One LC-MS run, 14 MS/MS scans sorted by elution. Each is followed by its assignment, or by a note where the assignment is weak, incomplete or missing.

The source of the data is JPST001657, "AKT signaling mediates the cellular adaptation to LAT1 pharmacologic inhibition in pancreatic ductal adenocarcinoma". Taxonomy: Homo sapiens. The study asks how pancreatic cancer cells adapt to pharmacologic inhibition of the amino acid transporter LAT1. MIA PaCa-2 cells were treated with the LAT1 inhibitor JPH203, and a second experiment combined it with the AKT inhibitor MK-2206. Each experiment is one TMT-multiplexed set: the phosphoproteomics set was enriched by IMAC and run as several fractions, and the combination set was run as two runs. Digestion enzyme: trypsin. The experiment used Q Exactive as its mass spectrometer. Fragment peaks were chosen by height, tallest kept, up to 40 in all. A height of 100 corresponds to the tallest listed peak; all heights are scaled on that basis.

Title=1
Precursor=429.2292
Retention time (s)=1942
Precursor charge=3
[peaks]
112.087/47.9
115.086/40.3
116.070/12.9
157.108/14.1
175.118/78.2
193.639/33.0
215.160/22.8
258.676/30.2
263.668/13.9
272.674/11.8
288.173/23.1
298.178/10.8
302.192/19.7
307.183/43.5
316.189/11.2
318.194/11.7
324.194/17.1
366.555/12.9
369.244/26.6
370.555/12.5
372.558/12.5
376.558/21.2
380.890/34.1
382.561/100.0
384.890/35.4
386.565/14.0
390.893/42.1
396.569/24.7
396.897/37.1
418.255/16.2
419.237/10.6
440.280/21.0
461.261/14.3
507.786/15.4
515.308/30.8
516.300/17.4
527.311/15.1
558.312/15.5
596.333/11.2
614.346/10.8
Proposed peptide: (tmt)-RASS(ph)PFRR
Conf.: 0.90
Close rivals: (tmt)-RAS(ph)SPFRR, 0.05
These differ only in where the modification sits.
Molecular formula: C49[13C]4H90N18[15N]O16P
Explained intensity: 36%
Bond coverage: 4 of 7
Annotation, assuming the first: imm. R-NH3 at 112.087, y1-H2O at 157.108, y1 at 175.118, b1++ at 193.639, b3-H2O++ at 263.668, b3++ at 272.674, y4++ at 288.173, b4-H3PO4++ at 307.183, prec-H3PO4+++ at 396.569, b2-NH3 at 440.280, y3-NH3 at 461.261, b3-NH3 at 527.311, y4-NH3 at 558.312

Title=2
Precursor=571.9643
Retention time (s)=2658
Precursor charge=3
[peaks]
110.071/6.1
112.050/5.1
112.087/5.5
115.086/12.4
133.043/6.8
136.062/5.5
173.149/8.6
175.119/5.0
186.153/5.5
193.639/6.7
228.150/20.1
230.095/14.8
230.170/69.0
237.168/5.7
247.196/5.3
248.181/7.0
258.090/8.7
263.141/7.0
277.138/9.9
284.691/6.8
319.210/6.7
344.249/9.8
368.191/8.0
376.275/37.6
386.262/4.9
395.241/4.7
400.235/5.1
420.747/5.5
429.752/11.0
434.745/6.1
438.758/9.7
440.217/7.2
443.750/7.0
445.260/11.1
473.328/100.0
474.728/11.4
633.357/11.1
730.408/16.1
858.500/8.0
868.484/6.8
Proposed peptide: (tmt)-RS(ph)LSGSSPC(cam)PK(tmt)
Conf.: 0.98
Close rivals: none found
Molecular formula: C63[13C]8H123N18[15N]2O24PS
Explained intensity: 68%
Bond coverage: 6 of 10
Annotation: imm. R-NH3 at 112.087, imm. C(cam) at 133.043, b1++ at 193.639, b2-H3PO4++ at 228.150, internal PC(cam)-CO at 230.095, whole tag at 230.170, y2++ at 237.168, internal PC(cam) at 258.090, b2++ at 277.138, b3-H3PO4++ at 284.691, b4-H2O++ at 368.191, y1 at 376.275, b6-H3PO4++ at 400.235, b6-H2O++ at 440.217, b7-H3PO4++ at 443.750, y2 at 473.328, y3 at 633.357, y4 at 730.408

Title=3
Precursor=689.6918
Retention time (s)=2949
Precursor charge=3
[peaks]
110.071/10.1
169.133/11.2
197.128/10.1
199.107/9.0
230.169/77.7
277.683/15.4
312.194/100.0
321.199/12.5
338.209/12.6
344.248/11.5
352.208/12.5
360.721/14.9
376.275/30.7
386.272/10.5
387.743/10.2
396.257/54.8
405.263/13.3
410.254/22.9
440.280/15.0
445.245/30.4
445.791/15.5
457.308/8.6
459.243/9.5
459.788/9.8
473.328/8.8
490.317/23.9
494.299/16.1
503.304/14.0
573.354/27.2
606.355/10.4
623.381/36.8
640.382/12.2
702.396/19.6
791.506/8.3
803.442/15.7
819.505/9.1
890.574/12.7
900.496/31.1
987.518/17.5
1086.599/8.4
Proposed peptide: (tmt)-RAPS(ph)PVVSPTEM(ox)NK(tmt)
Conf.: 0.90
Close rivals: none found
Molecular formula: C80[13C]8H150N21[15N]2O29PS
Explained intensity: 66%
Bond coverage: 6 of 13
Annotation: internal PV-CO at 169.133, internal PV at 197.128, internal PT at 199.107, whole tag at 230.169, b3++ at 277.683, b4-H3PO4++ at 312.194, b5-H3PO4++ at 360.721, y1 at 376.275, b1 at 386.272, b6-H3PO4++ at 410.254, b2-NH3 at 440.280, b2 at 457.308, b6++ at 459.243, b7-H3PO4++ at 459.788, y2 at 490.317, b8-H3PO4++ at 503.304, y3-CH4SO at 573.354, b4-H3PO4 at 623.381, y4-CH4SO at 702.396, y5-CH4SO at 803.442, b6-H3PO4 at 819.505, y6-CH4SO at 900.496, y8-CH4SO at 1086.599

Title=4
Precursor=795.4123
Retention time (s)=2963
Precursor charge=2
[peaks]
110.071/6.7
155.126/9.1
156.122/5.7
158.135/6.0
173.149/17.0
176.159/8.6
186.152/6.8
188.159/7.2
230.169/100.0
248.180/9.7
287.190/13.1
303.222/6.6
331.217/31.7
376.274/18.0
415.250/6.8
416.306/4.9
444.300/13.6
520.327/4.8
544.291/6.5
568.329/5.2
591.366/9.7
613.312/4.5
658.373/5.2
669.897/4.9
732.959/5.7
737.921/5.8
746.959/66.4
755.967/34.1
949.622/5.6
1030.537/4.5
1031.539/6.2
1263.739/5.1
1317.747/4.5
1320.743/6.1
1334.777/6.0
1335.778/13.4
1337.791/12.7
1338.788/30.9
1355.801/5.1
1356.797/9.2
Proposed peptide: (tmt)-TLPS(ph)TSSSGSK(tmt)
Conf.: 0.25
Close rivals: (tmt)-TLPST(ph)SSSGSK(tmt), 0.20; (tmt)-TLPSTS(ph)SSGSK(tmt), 0.15; (tmt)-TLPSTSSS(ph)GSK(tmt), 0.15
These differ only in where the modification sits.
Annotation, assuming the first: whole tag at 230.169, a1 at 303.222, b1 at 331.217, y1 at 376.274, a2 at 416.306, b2 at 444.300, y3 at 520.327

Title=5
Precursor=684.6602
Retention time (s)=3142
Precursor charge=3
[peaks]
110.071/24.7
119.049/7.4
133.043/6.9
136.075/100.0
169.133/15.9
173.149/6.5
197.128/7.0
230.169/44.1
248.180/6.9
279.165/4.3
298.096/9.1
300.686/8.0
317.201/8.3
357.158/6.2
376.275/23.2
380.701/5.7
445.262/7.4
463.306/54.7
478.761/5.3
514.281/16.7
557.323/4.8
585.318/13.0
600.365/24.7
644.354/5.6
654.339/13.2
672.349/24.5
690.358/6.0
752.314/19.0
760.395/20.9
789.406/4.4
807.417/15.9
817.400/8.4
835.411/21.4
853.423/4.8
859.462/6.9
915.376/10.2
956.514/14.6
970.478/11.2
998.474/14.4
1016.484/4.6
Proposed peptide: (tmt)-SQS(ph)ASYYPVC(cam)HSK(tmt)
Conf.: 0.98
Close rivals: none found
Molecular formula: C81[13C]8H137N20[15N]2O29PS
Explained intensity: 83%
Bond coverage: 8 of 12
Annotation: imm. H at 110.071, imm. C(cam) at 133.043, imm. Y at 136.075, internal PV-CO at 169.133, internal PV at 197.128, whole tag at 230.169, internal C(cam)H at 298.096, y3++ at 300.686, b1 at 317.201, internal PVC(cam) at 357.158, y1 at 376.275, y4++ at 380.701, b2 at 445.262, y2 at 463.306, y6++ at 478.761, b3-H3PO4 at 514.281, b4-H3PO4 at 585.318, y3 at 600.365, b5-H3PO4 at 672.349, b5-H2O at 752.314, y4 at 760.395, b6-H3PO4 at 835.411, y5 at 859.462, b6-H2O at 915.376, y6 at 956.514, b7-H3PO4 at 998.474

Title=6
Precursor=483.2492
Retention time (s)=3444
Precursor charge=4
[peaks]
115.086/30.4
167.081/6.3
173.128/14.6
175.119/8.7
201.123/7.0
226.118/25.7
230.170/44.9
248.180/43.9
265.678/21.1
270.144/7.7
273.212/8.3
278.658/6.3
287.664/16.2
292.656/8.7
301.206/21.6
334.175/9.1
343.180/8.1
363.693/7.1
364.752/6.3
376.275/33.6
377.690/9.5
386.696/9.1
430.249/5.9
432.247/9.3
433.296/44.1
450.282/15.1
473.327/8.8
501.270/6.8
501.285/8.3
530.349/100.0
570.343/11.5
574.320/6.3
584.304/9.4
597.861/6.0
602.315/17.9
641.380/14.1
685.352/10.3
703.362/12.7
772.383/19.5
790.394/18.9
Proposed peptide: (tmt)-AMS(ph)TTSISSPQPGK(tmt)
Conf.: 0.50
Close rivals: (tmt)-AMSTTSISS(ph)PQPGK(tmt), 0.20; (tmt)-AMST(ph)TSISSPQPGK(tmt), 0.10; (tmt)-AMSTTSIS(ph)SPQPGK(tmt), 0.05
These differ only in where the modification sits.
Annotation, assuming the first: internal SI-CO at 173.128, internal SI at 201.123, internal PQ at 226.118, whole tag at 230.170, y3++ at 265.678, a1 at 273.212, b1 at 301.206, y1 at 376.275, b2 at 432.247, y2 at 433.296, b3-H3PO4 at 501.270, y3 at 530.349, b4-H3PO4 at 602.315, y4-NH3 at 641.380, b5-H3PO4 at 703.362, b6-H3PO4 at 790.394

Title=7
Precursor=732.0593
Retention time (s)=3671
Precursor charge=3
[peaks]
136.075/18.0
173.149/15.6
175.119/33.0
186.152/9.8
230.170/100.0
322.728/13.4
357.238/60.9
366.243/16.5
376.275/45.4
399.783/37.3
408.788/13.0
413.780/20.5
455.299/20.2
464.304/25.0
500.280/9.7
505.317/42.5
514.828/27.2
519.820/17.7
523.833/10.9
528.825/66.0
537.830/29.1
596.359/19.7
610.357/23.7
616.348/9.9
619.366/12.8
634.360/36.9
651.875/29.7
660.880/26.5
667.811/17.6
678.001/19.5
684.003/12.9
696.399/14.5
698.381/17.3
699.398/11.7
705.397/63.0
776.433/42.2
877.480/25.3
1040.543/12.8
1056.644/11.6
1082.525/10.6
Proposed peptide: (tmt)-K(tmt)GS(ph)ITEYTAAEEK(tmt)
Conf.: 0.90
Close rivals: (tmt)-K(tmt)GSIT(ph)EYTAAEEK(tmt), 0.05
These differ only in where the modification sits.
Molecular formula: C85[13C]12H160N18[15N]3O33P
Explained intensity: 64%
Bond coverage: 8 of 12
Annotation, assuming the first: imm. Y at 136.075, whole tag at 230.170, b2++ at 322.728, b3-H3PO4++ at 357.238, y1 at 376.275, b4-H3PO4++ at 413.780, b5-H3PO4++ at 464.304, y2 at 505.317, b6-H3PO4++ at 528.825, b7-H3PO4++ at 610.357, y3-H2O at 616.348, y3 at 634.360, b8-H3PO4++ at 660.880, b9-H3PO4++ at 696.399, prec-H3PO4+++ at 699.398, y4 at 705.397, y5 at 776.433, y6 at 877.480, y7 at 1040.543, b6-H3PO4 at 1056.644

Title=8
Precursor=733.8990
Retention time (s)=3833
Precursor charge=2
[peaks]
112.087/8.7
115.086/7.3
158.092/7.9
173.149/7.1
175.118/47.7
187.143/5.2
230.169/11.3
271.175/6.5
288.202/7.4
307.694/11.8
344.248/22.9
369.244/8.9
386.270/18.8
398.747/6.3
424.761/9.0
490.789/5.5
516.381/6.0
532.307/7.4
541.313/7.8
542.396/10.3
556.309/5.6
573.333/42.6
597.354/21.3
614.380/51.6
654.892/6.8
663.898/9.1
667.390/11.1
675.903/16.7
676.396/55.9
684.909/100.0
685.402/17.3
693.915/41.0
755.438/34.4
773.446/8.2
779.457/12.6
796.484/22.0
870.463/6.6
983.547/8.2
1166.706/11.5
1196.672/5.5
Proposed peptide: (tmt)-RIDIS(ph)PSTLR
Conf.: 0.99
Close rivals: none found
Molecular formula: C57[13C]4H109N17[15N]O21P
Explained intensity: 59%
Bond coverage: 5 of 9
Annotation: imm. R-NH3 at 112.087, y1-NH3 at 158.092, y1 at 175.118, whole tag at 230.169, y2-NH3 at 271.175, y2 at 288.202, b1 at 386.270, b5-H3PO4++ at 398.747, b7-H3PO4++ at 490.789, b8-H3PO4++ at 541.313, y5-NH3 at 556.309, y5 at 573.333, b3-NH3 at 597.354, b3 at 614.380, prec-H3PO4++ at 684.909, y7-H3PO4 at 755.438, b5-H3PO4 at 796.484, y8-H3PO4 at 870.463, y9-H3PO4 at 983.547

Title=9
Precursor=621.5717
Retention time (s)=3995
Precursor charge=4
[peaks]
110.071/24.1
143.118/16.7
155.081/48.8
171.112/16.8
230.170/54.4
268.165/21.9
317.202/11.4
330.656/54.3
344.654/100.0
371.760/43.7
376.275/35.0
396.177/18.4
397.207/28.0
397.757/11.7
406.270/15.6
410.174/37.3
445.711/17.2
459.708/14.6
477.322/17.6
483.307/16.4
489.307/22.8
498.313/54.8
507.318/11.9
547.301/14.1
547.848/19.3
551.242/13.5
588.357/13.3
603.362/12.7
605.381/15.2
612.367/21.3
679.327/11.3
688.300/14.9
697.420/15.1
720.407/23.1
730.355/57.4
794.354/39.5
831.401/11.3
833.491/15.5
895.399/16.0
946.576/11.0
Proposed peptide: (tmt)-SM(ox)GTGDTPGLEVPSS(ph)PLRK(tmt)
Conf.: 0.95
Close rivals: none found
Molecular formula: C97[13C]8H178N25[15N]2O37PS
Explained intensity: 46%
Bond coverage: 7 of 18
Annotation: whole tag at 230.170, internal PGL at 268.165, b1 at 317.202, y4++ at 371.760, y1 at 376.275, internal PGLE at 397.207, y5-H3PO4++ at 406.270, y7-H3PO4++ at 498.313, y7++ at 547.301, y8-H3PO4++ at 547.848, y9-H3PO4++ at 612.367, b5 at 679.327, y11-H3PO4++ at 697.420, b6-CH4SO at 730.355, b6 at 794.354, b7-CH4SO at 831.401, b7 at 895.399

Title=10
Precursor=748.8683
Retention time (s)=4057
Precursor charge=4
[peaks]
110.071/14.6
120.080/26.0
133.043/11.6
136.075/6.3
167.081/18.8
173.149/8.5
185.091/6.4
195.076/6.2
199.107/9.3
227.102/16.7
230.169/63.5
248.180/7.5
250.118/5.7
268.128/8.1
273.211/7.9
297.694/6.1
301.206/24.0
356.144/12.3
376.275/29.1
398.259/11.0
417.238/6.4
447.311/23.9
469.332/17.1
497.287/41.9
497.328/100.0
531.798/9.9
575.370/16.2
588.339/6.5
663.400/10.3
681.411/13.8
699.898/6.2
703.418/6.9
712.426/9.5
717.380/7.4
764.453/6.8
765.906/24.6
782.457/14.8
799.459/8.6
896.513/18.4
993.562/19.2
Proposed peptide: (tmt)-APVPSTC(cam)SSTFPEELS(ph)PPSHQAK(tmt)
Conf.: 0.99
Close rivals: none found
Molecular formula: C122[13C]8H205N30[15N]2O44PS
Explained intensity: 90%
Bond coverage: 12 of 22
Annotation: imm. H at 110.071, imm. F at 120.080, imm. C(cam) at 133.043, internal PS-H2O at 167.081, internal PS at 185.091, internal PE-CO at 199.107, internal PE at 227.102, whole tag at 230.169, a1 at 273.211, b1 at 301.206, internal PEE at 356.144, y1 at 376.275, b2 at 398.259, y2 at 447.311, a3 at 469.332, y7++ at 497.287, b3 at 497.328, y8-H3PO4++ at 531.798, y3 at 575.370, y9-H3PO4++ at 588.339, b5-H2O at 663.400, b5 at 681.411, y4 at 712.426, y11-H3PO4++ at 717.380, b6-H2O at 764.453, y12-H3PO4++ at 765.906, b6 at 782.457, y5 at 799.459, y6 at 896.513, y7 at 993.562

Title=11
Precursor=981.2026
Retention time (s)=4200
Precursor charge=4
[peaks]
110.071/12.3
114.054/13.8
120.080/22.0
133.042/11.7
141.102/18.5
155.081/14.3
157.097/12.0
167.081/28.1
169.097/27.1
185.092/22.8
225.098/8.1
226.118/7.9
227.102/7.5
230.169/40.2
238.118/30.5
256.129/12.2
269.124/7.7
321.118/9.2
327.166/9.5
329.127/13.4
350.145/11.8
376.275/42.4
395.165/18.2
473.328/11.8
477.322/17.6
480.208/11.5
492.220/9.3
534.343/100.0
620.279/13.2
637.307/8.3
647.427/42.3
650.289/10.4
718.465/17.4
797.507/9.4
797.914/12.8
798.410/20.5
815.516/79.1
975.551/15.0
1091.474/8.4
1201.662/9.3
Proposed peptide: (ac)-AEPSAATQSHSISSSSFGAEPSAPGGGGS(ph)PGAC(cam)PALGTK(tmt)
Conf.: 0.35
Close rivals: (ac)-AEPS(ph)AATQSHSISSSSFGAEPSAPGGGGSPGAC(cam)PALGTK(tmt), 0.05
These differ only in where the modification sits.
Annotation, assuming the first: imm. H at 110.071, b1 at 114.054, imm. F at 120.080, imm. C(cam) at 133.042, internal AP-CO at 141.102, internal PG at 155.081, internal PS-CO at 157.097, internal PS-H2O at 167.081, internal AP at 169.097, internal PS at 185.092, internal SH at 225.098, internal APG at 226.118, internal EP at 227.102, whole tag at 230.169, internal PSA-H2O at 238.118, internal PSA at 256.129, internal PGGG at 269.124, internal PSAA at 327.166, internal AC(cam)P at 329.127, y1 at 376.275, y2 at 477.322, b5-H2O at 480.208, y3 at 534.343, y4 at 647.427, y5 at 718.465, y6-H2O at 797.507, y16-H3PO4++ at 797.914, y16-H3PO4++ isotope at 798.410, y6 at 815.516, y7 at 975.551, b11-H2O at 1091.474

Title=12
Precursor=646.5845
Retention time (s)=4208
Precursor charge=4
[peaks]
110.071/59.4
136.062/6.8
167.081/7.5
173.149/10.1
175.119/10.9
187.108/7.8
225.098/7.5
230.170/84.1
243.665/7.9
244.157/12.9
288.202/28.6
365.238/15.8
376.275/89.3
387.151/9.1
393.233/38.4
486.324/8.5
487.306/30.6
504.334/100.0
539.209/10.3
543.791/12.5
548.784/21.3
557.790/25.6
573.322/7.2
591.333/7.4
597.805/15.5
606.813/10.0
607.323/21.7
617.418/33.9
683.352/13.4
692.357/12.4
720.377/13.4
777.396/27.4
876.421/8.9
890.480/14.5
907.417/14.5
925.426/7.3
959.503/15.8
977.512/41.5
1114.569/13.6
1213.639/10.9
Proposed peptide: (tmt)-YPTEGISHVTS(ph)PSSDVIQK(tmt)
Conf.: 0.85
Close rivals: (tmt)-YPTEGISHVT(ph)SPSSDVIQK(tmt), 0.10
These differ only in where the modification sits.
Molecular formula: C105[13C]8H182N25[15N]2O39P
Explained intensity: 81%
Bond coverage: 11 of 18
Annotation, assuming the first: imm. H at 110.071, internal SH at 225.098, whole tag at 230.170, y2-NH3++ at 244.157, a1 at 365.238, y1 at 376.275, internal PSSD at 387.151, b1 at 393.233, y2-H2O at 486.324, y2-NH3 at 487.306, y2 at 504.334, b8-H2O++ at 548.784, b8++ at 557.790, b3-H2O at 573.322, b3 at 591.333, b9++ at 607.323, y3 at 617.418, b11-H3PO4++ at 692.357, b4 at 720.377, b5 at 777.396, b6 at 890.480, b7-H2O at 959.503, b7 at 977.512, b8 at 1114.569, b9 at 1213.639

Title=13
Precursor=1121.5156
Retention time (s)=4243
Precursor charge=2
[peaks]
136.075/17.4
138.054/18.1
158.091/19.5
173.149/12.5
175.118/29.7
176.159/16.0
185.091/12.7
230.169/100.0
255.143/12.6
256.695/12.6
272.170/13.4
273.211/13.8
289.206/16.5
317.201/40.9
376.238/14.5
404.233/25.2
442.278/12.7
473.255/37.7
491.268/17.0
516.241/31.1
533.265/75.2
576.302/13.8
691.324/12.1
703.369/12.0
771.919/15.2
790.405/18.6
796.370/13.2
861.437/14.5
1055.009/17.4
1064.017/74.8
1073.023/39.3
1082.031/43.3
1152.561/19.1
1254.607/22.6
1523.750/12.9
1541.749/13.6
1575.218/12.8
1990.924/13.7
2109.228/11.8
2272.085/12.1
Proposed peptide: (tmt)-SSSMSSLT(ph)GAYASGIPSSSR
Conf.: 0.85
Close rivals: (tmt)-SSSMS(ph)SLTGAYASGIPSSSR, 0.05; (tmt)-SSSMSS(ph)LTGAYASGIPSSSR, 0.05
These differ only in where the modification sits.
Molecular formula: C86[13C]4H150N24[15N]O37PS
Explained intensity: 56%
Bond coverage: 10 of 19
Annotation, assuming the first: imm. Y at 136.075, y1-NH3 at 158.091, y1 at 175.118, internal PS at 185.091, whole tag at 230.169, a1 at 289.206, b1 at 317.201, a2 at 376.238, b2 at 404.233, b3-H2O at 473.255, b3 at 491.268, y5-NH3 at 516.241, y5 at 533.265, b5-H2O at 691.324, y7 at 703.369, y8 at 790.405, b6 at 796.370, y9 at 861.437, y12 at 1152.561

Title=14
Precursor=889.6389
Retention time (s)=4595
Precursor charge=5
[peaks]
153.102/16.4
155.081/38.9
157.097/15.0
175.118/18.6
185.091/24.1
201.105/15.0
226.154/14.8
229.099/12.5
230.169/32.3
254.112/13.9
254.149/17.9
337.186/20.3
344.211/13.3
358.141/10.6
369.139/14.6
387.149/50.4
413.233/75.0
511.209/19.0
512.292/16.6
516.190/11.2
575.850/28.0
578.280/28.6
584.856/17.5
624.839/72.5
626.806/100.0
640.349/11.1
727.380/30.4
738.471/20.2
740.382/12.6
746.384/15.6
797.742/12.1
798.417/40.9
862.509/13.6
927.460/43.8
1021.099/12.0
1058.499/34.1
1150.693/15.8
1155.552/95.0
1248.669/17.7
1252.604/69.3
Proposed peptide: (tmt)-NS(ph)PVTK(tmt)T(ph)PPRDLPTIPGVTSPSSDEPPMEASQSHLR
Conf.: 0.40
Close rivals: (tmt)-NS(ph)PVTK(tmt)TPPRDLPTIPGVTS(ph)PSSDEPPMEASQSHLR, 0.15; (tmt)-NS(ph)PVTK(tmt)TPPRDLPTIPGVTSPSS(ph)DEPPMEASQSHLR, 0.10; (tmt)-NS(ph)PVT(ph)K(tmt)TPPRDLPTIPGVTSPSSDEPPMEASQSHLR, 0.05
These differ only in where the modification sits.
Annotation, assuming the first: internal PG at 155.081, internal GV at 157.097, y1 at 175.118, internal SP at 185.091, internal PM-CO at 201.105, internal PM at 229.099, whole tag at 230.169, internal PGV at 254.149, b1 at 344.211, internal PME at 358.141, internal PSSD at 387.149, b2-H3PO4 at 413.233, b2 at 511.209, y4 at 512.292, internal PSSDE at 516.190, y10++ at 578.280, b7-H3PO4++ at 624.839, y11++ at 626.806, y5 at 640.349, y6 at 727.380, y7 at 798.417, y8 at 927.460, y9 at 1058.499, y10 at 1155.552, b7-H3PO4 at 1248.669, y11 at 1252.604